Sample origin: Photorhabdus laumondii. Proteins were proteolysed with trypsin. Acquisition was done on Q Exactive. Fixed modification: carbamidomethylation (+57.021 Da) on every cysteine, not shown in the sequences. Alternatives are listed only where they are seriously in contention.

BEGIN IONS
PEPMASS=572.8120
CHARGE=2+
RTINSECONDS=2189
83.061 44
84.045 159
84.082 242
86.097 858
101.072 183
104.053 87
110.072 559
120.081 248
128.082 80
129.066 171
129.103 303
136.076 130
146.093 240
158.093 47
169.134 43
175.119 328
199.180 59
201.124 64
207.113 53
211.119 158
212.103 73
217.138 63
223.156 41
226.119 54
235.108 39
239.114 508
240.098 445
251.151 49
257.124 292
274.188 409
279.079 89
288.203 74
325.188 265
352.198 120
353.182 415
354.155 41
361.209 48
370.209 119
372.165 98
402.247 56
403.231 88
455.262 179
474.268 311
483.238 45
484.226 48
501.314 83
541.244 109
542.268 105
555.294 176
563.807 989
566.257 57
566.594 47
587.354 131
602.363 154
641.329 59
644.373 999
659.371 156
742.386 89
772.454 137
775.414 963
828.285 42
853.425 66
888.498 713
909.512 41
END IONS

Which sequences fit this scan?
QQIMGLAEVR - 0.99

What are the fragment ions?
84.045 is imm. E-H2O; 86.097 is imm. L/I; 101.072 is a1; 104.053 is imm. M; 158.093 is y1-NH3; 175.119 is y1; 239.114 is b2-H2O; 240.098 is b2-NH3; 257.124 is b2; 274.188 is y2; 352.198 is b3-H2O; 353.182 is b3-NH3; 370.209 is b3; 403.231 is y3; 474.268 is y4; 483.238 is b4-H2O; 484.226 is b4-NH3; 541.244 is b5-NH3; 563.807 is parent-H2O²⁺; 587.354 is y5; 644.373 is y6; 742.386 is b7; 775.414 is y7; 853.425 is b8-H2O; 888.498 is y8
Apparently also in the isolation window: AYHLLEELR (2+, m/z 572.31): 235.108 is b2; 288.203 is y2; 372.165 is b3; 659.371 is y5; 772.454 is y6; 909.512 is y7